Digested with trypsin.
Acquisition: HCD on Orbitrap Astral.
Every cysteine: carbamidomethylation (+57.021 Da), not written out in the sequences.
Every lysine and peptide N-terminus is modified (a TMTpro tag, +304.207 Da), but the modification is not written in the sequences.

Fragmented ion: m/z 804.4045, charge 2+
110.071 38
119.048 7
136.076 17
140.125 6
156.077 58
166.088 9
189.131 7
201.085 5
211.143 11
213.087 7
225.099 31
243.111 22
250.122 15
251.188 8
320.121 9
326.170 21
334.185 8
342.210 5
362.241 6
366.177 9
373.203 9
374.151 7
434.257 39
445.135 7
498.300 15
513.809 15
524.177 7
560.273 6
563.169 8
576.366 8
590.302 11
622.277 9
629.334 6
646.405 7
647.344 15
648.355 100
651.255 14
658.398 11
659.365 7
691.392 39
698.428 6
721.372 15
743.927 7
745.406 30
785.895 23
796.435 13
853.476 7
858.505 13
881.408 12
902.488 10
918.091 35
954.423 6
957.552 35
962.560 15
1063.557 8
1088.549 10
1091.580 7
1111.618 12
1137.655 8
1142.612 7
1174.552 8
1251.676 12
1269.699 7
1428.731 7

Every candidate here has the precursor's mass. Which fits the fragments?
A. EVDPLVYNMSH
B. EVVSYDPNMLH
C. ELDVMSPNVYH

Answer: A

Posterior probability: 0.99
Assigned peaks: 110.071: immonium H, 136.076: immonium Y, 156.077: y1+, 211.143: int PL, 213.087: int DP, 225.099: y2-H2O+, 243.111: y2+, 326.170: int DPL, 374.151: y3+, 434.257: b1+, 648.355: b3+, 651.255: y5+, 745.406: b4+, 858.505: b5+, 957.552: b6+, 1174.552: y10+